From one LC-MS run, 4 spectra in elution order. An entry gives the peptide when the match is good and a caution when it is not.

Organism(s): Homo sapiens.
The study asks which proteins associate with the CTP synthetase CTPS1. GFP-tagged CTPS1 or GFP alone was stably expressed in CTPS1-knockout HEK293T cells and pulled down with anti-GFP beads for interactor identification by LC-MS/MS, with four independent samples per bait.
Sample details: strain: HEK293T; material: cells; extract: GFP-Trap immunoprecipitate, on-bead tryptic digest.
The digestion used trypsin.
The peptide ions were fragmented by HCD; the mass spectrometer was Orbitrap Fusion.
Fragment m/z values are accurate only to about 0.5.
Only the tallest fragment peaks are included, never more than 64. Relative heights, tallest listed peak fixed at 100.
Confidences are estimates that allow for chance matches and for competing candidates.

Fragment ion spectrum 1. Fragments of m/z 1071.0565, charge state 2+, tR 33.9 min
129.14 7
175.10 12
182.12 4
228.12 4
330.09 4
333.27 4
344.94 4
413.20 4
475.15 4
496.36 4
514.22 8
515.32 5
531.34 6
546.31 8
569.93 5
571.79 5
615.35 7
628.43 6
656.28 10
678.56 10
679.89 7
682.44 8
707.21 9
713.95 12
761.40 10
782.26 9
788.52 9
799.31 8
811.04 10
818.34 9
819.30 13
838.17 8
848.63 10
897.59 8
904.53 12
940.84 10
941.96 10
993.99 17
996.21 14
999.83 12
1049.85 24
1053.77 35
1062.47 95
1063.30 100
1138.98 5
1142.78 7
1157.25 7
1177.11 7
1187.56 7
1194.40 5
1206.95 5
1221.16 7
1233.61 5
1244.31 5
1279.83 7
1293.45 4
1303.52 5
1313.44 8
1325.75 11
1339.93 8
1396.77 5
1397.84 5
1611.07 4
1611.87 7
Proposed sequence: RSGASGASAAPAASAAAALAPSATR
Chance of being right: 0.90
Assignments: parent-H2O(2+) = 1062.47, y11 = 999.83, y1 = 175.10, b18(2+) = 713.95, y15 = 1325.75, b17(2+) = 678.56, b8-H2O = 656.28, a10 = 788.52, b10-NH3 = 799.31, y5-NH3 = 514.22, a1 = 129.14, b14 = 1142.78, y5 = 531.34, y16 iso1 = 1397.84, y16 = 1396.77, b20 = 1611.07, y3-NH3 = 330.09

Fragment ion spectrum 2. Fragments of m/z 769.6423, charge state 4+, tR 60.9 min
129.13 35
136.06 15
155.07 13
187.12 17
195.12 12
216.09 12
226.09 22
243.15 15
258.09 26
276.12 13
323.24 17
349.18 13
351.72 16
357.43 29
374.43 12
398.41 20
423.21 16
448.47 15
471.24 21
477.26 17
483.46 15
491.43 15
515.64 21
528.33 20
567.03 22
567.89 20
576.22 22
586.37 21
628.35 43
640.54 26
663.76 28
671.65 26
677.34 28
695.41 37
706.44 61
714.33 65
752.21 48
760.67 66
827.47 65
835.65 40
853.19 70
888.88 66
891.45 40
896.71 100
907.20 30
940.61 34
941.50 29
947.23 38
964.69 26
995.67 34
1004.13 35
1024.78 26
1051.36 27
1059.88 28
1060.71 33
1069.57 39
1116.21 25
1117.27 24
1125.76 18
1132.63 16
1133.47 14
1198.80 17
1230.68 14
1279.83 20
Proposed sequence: KEVNQDILENTSSVEQELQITTGRESK
Chance of being right: 0.99
Assignments: y16(2+) = 896.71, y15(2+) = 853.19, b6 = 714.33, b7 = 827.47, y8 = 891.45, b9 = 1069.57, y17(2+) = 947.23, y12(2+) = 695.41, y18(2+) = 1004.13, y1-H2O = 129.13, b8 = 940.61, y24(3+) = 907.20, y6 = 677.34, b2 = 258.09, y20-H2O(2+) = 1116.21, y5 = 576.22, y10(2+) = 567.03, b4 = 471.24, y10 = 1132.63, y10 iso1 = 1133.47, y2-H2O = 216.09

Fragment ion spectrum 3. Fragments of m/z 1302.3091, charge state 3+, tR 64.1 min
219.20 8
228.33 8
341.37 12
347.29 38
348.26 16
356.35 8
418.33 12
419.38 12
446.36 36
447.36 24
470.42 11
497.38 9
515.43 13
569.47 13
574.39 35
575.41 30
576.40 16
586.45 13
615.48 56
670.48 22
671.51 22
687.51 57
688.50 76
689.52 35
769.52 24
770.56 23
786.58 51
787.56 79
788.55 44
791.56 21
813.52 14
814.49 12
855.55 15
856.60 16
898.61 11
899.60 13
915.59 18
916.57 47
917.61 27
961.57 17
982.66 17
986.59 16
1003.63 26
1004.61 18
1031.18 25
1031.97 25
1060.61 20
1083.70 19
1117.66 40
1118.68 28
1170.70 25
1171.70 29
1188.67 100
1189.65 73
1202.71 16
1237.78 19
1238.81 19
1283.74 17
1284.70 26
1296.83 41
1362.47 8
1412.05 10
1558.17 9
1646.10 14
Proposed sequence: YLRSVGDGETVEFDVVEGEKGAEAANVTGPGGVPVQGSK
Chance of being right: 0.60
Assignments: y6 = 615.48, y14 = 1296.83, b7 = 791.56, b10-H2O = 1060.61, y12 = 1083.70, y11 = 982.66, b33(2+) = 1646.10, b27(2+) = 1412.05, y32(2+) = 1558.17, b26(2+) = 1362.47

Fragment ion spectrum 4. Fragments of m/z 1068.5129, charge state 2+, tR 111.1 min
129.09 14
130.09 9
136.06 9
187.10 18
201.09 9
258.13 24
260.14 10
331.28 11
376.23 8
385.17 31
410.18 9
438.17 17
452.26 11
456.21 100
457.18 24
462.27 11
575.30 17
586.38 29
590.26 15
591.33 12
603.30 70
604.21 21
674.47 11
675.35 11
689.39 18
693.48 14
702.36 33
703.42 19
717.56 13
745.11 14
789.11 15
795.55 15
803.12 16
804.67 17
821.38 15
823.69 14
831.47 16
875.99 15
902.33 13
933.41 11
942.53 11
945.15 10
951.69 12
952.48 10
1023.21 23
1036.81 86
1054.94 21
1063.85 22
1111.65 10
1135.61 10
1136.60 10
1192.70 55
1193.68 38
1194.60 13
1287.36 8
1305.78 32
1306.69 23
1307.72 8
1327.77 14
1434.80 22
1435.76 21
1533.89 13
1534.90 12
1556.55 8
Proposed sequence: (pyro)-QSGEAFVELGSEDDVKMALK
Chance of being right: 0.99
Assignments: b5 = 456.21, b6 = 603.30, y11 = 1192.70, y11 iso1 = 1193.68, b7 = 702.36, y12 = 1305.78, b4 = 385.17, b6-NH3 = 586.38, b5 iso1 = 457.18, y12 iso1 = 1306.69, y13 = 1434.80, y13 iso1 = 1435.76, b6 iso1 = 604.21, b7 iso1 = 703.42, y6 = 689.39, y7 = 804.67, b5-H2O = 438.17, a6 = 575.30, b8 = 831.47, y1-H2O = 129.09, y14 = 1533.89, y14 iso1 = 1534.90, a7 = 674.47, y3 = 331.28, y4 = 462.27, y10 = 1135.61, y2 = 260.14